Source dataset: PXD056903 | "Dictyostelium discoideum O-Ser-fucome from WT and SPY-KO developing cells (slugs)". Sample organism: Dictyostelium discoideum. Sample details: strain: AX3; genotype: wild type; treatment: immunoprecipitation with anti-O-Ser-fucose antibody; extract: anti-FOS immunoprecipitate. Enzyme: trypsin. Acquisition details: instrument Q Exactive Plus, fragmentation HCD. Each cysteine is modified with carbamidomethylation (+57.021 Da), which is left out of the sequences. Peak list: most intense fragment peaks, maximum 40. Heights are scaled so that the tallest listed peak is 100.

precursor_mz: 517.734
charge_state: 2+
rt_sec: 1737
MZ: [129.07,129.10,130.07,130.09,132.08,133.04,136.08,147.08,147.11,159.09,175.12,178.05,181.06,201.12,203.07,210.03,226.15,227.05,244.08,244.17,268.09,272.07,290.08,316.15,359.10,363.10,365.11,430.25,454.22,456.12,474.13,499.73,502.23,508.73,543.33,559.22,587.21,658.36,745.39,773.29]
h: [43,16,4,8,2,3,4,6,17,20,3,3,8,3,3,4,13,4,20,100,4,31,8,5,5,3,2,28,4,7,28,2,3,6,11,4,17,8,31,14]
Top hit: ECSDLWPK
Est. probability: 99%
Modified residues: only the fixed ones
Chemical formula: C45H67N11O15S
Theoretical neutral mass: 1033.4539 Da
Explained intensity: 75%
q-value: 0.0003
Precursor neutral mass: 1033.453 Da
Fragment annotation: 129.10 (y1-H2O), 130.09 (y1-NH3), 133.04 (C(cam) immonium), 147.11 (y1), 159.09 (W immonium), 203.07 (internal SD), 226.15 (y2-H2O), 244.17 (y2), 272.07 (b2-H2O), 290.08 (b2), 316.15 (internal SDL), 359.10 (b3-H2O), 363.10 (internal CSD), 430.25 (y3), 474.13 (b4-H2O), 502.23 (internal SDLW), 508.73 (parent-H2O^2), 543.33 (y4), 587.21 (b5-H2O), 658.36 (y5), 745.39 (y6), 773.29 (b6-H2O)